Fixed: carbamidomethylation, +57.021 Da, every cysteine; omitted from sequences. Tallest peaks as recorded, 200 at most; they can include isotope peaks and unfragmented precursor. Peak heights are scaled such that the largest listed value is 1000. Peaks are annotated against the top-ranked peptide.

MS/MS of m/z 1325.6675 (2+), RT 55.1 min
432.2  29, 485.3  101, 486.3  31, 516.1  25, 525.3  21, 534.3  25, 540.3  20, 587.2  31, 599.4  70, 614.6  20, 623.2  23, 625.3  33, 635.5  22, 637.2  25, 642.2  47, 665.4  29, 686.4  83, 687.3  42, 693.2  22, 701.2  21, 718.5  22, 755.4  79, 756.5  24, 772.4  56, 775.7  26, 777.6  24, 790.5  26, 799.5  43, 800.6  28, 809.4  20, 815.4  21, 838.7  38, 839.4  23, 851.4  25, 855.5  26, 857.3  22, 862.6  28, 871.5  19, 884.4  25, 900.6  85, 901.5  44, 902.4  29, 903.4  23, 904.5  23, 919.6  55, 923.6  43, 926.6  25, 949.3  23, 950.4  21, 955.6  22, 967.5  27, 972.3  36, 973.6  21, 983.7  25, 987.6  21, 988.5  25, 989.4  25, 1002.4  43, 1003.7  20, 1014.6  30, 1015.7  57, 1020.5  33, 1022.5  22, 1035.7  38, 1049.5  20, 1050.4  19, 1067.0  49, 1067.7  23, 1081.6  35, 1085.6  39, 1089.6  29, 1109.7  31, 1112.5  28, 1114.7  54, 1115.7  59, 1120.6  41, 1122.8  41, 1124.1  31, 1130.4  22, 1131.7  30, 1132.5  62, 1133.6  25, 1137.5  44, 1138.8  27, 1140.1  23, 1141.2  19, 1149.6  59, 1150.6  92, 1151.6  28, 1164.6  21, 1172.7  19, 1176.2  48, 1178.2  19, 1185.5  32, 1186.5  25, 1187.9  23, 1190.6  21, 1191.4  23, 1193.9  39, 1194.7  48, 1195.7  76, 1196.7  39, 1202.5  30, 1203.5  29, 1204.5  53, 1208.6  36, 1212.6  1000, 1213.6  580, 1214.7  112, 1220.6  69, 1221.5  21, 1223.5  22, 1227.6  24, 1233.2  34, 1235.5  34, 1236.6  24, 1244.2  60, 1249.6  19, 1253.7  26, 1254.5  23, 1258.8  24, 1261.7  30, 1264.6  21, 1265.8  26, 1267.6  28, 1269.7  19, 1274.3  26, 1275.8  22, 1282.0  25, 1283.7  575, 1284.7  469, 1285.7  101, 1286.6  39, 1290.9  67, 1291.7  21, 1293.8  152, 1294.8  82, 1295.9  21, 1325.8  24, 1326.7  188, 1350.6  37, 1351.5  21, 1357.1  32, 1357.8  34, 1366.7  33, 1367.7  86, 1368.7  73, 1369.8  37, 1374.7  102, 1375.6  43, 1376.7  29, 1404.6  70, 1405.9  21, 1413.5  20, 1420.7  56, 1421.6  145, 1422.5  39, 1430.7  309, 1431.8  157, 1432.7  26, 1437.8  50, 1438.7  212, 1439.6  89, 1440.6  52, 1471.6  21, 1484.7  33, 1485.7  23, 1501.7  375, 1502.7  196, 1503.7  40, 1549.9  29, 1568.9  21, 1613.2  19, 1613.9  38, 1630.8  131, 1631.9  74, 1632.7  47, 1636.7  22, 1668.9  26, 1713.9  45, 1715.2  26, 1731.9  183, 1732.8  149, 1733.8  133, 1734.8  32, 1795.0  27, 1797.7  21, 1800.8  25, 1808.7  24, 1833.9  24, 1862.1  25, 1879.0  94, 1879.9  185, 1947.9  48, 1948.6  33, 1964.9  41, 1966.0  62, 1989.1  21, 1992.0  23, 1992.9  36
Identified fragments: 432.2 (b4), 485.3 (y5), 486.3 (y5 13C), 599.4 (y6), 686.4 (y7), 687.3 (y7 13C), 755.4 (b7-NH3), 756.5 (b7-NH3 13C), 772.4 (b7), 799.5 (y8), 800.6 (y8 13C), 900.6 (y9), 1002.4 (b9-H2O), 1014.6 (y10), 1020.5 (b9), 1115.7 (y11), 1132.5 (b10-NH3), 1133.6 (b10-NH3 13C), 1149.6 (b10), 1150.6 (y22-H2O++), 1194.7 (y12-H2O), 1202.5 (b11-H2O), 1212.6 (y12), 1213.6 (y12 13C), 1220.6 (b11), 1221.5 (b11 13C), 1283.7 (y13), 1284.7 (y13 13C), 1350.6 (b12-NH3), 1351.5 (b12-NH3 13C), 1367.7 (b12), 1368.7 (b12 13C), 1420.7 (b13-H2O), 1421.6 (b13-NH3), 1422.5 (b13-NH3 13C), 1430.7 (y14), 1431.8 (y14 13C), 1438.7 (b13), 1439.6 (b13 13C), 1484.7 (y15-NH3), 1485.7 (y15-NH3 13C), 1501.7 (y15), 1502.7 (y15 13C), 1630.8 (y16), 1631.9 (y16 13C), 1636.7 (b15), 1713.9 (y17-H2O), 1731.9 (y17), 1833.9 (b17-H2O), 1879.0 (y18), 1947.9 (b18-NH3), 1964.9 (b18), 1966.0 (b18 13C), 1992.0 (y19)
Ranked matches:
* GQFVINLM(ox)TEAM(ox)APTNTLSNPAAVK (confidence 90%)
Modifications: oxidation on M8 and oxidation on M12
Elemental formula: C114H188N30O38S2
Theoretical neutral mass: 2649.3142 Da
Precursor error: +2.3 ppm
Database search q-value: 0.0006
Source protein: Poly(3-hydroxyalkanoate) polymerase 1 (phaA, Q88D25)
Residues: 121-145
Observed mass: 2649.320 Da
Order not shown by the fragments: G1-V4, I5-N6, P21-K25

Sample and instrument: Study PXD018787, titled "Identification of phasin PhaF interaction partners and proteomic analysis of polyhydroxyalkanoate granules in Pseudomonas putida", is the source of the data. The sample under study is from Pseudomonas putida KT2440. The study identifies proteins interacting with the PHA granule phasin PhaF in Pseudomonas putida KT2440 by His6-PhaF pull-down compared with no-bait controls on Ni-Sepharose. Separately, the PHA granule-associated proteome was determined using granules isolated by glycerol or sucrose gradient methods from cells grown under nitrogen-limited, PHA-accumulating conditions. Digestion was done with trypsin. Spectra were recorded on LTQ Orbitrap Velos using CID fragmentation. Low-resolution MS/MS; allow 0.5 m/z on fragment masses.